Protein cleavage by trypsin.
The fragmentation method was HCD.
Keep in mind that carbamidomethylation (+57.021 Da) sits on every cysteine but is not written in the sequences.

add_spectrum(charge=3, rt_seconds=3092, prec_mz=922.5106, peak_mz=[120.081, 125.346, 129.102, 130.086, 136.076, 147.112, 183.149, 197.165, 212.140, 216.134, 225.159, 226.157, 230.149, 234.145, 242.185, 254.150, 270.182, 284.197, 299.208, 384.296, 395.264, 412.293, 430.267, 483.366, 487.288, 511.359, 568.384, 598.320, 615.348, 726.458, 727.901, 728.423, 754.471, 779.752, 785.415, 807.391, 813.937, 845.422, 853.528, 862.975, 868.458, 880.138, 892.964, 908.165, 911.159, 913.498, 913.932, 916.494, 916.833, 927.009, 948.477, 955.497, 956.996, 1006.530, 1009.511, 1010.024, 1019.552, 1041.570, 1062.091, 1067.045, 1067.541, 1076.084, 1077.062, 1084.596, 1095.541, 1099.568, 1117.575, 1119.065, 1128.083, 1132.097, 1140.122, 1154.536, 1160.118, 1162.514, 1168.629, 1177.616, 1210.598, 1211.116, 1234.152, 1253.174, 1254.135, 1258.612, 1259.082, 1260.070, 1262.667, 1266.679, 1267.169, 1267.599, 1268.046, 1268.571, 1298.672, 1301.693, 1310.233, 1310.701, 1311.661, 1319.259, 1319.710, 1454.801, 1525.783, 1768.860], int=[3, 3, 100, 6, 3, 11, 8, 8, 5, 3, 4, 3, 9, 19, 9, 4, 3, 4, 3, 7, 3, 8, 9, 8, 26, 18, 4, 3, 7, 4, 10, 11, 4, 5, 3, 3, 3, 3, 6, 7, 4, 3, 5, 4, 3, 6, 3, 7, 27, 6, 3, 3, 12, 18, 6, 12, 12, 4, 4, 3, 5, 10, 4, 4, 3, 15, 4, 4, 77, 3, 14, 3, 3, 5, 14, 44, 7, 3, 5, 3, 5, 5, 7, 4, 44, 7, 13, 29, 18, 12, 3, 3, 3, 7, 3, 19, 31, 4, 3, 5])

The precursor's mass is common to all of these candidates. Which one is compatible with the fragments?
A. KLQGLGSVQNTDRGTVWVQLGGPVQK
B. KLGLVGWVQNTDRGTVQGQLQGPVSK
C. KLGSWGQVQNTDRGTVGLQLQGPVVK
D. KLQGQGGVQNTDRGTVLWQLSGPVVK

B
Matching the b and y ions to the spectrum gives 5 for A, 34 for B, 7 for C and 4 for D.

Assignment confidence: high, 99%
Interpreted peaks:
147.11 → y1+
234.15 → y2+
430.27 → y4+
487.29 → y5+
615.35 → y6+
728.42 → y7+
913.50 → y9+
1041.57 → y10+
1454.80 → y14+
727.90 → y14++
785.42 → y15++
892.96 → y17++
957.00 → y18++
1006.53 → y19++
1099.57 → y20++
1128.08 → y21++
1177.62 → y22++
1234.15 → y23++
1262.67 → y24++
242.19 → b2+
299.21 → b3+
412.29 → b4+
511.36 → b5+
568.38 → b6+
754.47 → b7+
853.53 → b8+
862.98 → b16++
927.01 → b17++
955.50 → b18++
1019.55 → b19++
1076.08 → b20++
1140.12 → b21++
1168.63 → b22++
1266.68 → b24++
129.10 → y1-H2O+
130.09 → y1-NH3+
216.13 → y2-H2O+
598.32 → y6-NH3+
948.48 → y18-NH3++
1119.07 → y21-H2O++
1254.14 → y24-NH3++
1310.70 → y25-NH3++
225.16 → b2-NH3+
395.26 → b4-NH3+
1160.12 → b22-NH3++
1301.69 → b25-NH3++
384.30 → a4+
483.37 → a5+
916.49 → p-H2O+++
916.83 → p-NH3+++
254.15 → int. GPV
270.18 → int. GLV
284.20 → int. LGL